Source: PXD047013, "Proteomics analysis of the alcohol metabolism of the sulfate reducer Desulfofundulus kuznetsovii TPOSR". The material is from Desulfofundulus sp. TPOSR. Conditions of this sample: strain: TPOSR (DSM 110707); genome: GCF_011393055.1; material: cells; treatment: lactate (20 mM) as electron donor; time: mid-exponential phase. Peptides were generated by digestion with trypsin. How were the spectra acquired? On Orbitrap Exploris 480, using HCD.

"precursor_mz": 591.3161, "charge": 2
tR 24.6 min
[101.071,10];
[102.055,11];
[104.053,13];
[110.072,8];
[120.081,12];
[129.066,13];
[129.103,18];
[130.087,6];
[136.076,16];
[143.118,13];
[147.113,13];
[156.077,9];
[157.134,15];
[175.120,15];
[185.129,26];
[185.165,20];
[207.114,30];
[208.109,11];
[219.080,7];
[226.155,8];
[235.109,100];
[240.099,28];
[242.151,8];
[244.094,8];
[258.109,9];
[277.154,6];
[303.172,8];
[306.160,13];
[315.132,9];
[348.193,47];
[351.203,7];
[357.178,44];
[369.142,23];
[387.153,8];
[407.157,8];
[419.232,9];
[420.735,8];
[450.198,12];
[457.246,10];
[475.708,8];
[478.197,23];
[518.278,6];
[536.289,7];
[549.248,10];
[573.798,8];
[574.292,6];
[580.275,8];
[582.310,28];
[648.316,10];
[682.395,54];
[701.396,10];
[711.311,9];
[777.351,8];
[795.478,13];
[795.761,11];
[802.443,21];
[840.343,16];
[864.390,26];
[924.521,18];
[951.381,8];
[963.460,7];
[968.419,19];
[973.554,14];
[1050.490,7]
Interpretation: EQELPKYFK - 99%
PTMs: none
Elemental formula: C56H84N12O16
Monoisotopic mass: 1180.6128 Da
Precursor neutral mass: 1180.618 Da
Cleavage: one end was not made by the enzyme
Ions assigned:
[101.071,10] [immonium Q];
[102.055,11] [a1];
[104.053,13] [?];
[110.072,8] [?];
[120.081,12] [immonium F];
[129.066,13] [?];
[129.103,18] [y1-H2O];
[130.087,6] [y1-NH3];
[136.076,16] [immonium Y];
[143.118,13] [?];
[147.113,13] [y1];
[156.077,9] [?];
[157.134,15] [?];
[175.120,15] [?];
[185.129,26] [?];
[185.165,20] [?];
[207.114,30] [?];
[208.109,11] [?];
[219.080,7] [?];
[226.155,8] [?];
[235.109,100] [?];
[240.099,28] [b2-H2O];
[242.151,8] [?];
[244.094,8] [?];
[258.109,9] [b2];
[277.154,6] [y2-NH3];
[303.172,8] [?];
[306.160,13] [?];
[315.132,9] [?];
[348.193,47] [?];
[351.203,7] [?];
[357.178,44] [?];
[369.142,23] [b3-H2O];
[387.153,8] [b3];
[407.157,8] [?];
[419.232,9] [?];
[420.735,8] [?];
[450.198,12] [?];
[457.246,10] [y3];
[475.708,8] [?];
[478.197,23] [?];
[518.278,6] [y8-NH3++];
[536.289,7] [int PKYF];
[549.248,10] [?];
[573.798,8] [?];
[574.292,6] [?];
[580.275,8] [?];
[582.310,28] [precursor-H2O++];
[648.316,10] [?];
[682.395,54] [y5];
[701.396,10] [?];
[711.311,9] [?];
[777.351,8] [?];
[795.478,13] [y6];
[795.761,11] [?];
[802.443,21] [?];
[840.343,16] [?];
[864.390,26] [?];
[924.521,18] [y7];
[951.381,8] [?];
[963.460,7] [?];
[968.419,19] [?];
[973.554,14] [?];
[1050.490,7] [?]